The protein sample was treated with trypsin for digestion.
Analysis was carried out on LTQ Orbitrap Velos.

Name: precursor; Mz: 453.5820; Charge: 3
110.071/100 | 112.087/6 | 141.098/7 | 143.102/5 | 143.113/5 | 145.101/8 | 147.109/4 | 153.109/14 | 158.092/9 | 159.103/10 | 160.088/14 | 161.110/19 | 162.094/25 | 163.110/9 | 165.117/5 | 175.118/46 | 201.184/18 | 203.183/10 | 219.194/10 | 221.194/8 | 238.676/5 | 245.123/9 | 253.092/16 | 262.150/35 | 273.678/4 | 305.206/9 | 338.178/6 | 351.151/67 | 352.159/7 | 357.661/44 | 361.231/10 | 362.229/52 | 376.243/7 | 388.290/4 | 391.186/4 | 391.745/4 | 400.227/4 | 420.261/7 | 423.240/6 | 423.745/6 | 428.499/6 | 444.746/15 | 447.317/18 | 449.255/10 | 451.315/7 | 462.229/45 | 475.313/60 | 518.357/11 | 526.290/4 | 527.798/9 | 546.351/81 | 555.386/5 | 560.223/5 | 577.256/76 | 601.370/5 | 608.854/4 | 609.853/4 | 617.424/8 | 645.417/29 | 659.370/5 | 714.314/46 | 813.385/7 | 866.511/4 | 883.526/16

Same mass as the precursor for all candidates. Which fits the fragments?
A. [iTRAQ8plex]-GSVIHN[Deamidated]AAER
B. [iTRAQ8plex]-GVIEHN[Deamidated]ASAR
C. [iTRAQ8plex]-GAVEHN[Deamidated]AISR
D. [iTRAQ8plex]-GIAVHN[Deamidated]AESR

Choice D, [iTRAQ8plex]-GIAVHN[Deamidated]AESR.

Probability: 0.99
What each peak is: 175.118: y1+, 262.150: y2+, 391.186: y3+, 462.229: y4+, 577.256: y5+, 714.314: y6+, 357.661: y6++, 813.385: y7+, 362.229: b1+, 475.313: b2+, 546.351: b3+, 645.417: b4+, 391.745: b5++, 449.255: b6++, 158.092: y1-NH3+, 245.123: y2-NH3+, 560.223: y5-NH3+, 447.317: a2+, 518.357: a3+, 617.424: a4+, 253.092: int. HN[Deamidated], 352.159: int. VHN[Deamidated], 110.071: immonium H, 112.087: immonium R-NH3